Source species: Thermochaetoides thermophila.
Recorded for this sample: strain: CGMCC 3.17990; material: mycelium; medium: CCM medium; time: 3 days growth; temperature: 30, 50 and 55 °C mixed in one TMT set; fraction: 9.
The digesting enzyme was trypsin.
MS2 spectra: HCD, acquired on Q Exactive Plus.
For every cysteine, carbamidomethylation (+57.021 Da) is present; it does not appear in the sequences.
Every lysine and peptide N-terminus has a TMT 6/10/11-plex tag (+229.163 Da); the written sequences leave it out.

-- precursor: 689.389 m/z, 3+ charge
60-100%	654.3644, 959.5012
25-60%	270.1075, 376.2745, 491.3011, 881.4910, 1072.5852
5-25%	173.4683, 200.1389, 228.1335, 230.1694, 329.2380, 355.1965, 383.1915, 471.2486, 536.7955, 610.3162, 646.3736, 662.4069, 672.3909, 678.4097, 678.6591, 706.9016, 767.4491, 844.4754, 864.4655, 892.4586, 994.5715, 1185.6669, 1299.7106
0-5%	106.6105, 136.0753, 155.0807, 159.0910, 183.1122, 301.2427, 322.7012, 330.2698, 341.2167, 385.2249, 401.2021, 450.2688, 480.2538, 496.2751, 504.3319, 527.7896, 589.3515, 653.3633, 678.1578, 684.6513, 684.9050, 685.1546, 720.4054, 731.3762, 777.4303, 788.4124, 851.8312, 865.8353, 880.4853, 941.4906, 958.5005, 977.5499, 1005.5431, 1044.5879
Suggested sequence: VYPTPGDLINIYDK, probability 0.99
Chemical formula: C91[13C]8H154N18[15N]2O27; Matched intensity: 79%; Protein's organism: Chaetomium thermophilum; Observed mass: 2065.145 Da
Annotation: y1 376.2745; y2 491.3011; y3 654.3644; y4 767.4491; y5 881.4910; y6 994.5715; b1 329.2380; b3 589.3515; b6 844.4754; b7 959.5012; b8 1072.5852; b9 1185.6669; b10 1299.7106; y5-NH3 864.4655; y6-NH3 977.5499; b4-H2O 672.3909; b7-H2O 941.4906; a1 301.2427; a8 1044.5879; int(PG) 155.0807; int(IN-CO) 200.1389; int(IN) 228.1335; int(PGD) 270.1075; int(LIN) 341.2167; int(PGDL) 383.1915; int(PGDLI) 496.2751; int(PGDLIN) 610.3162; imm Y 136.0753; tag ion 230.1694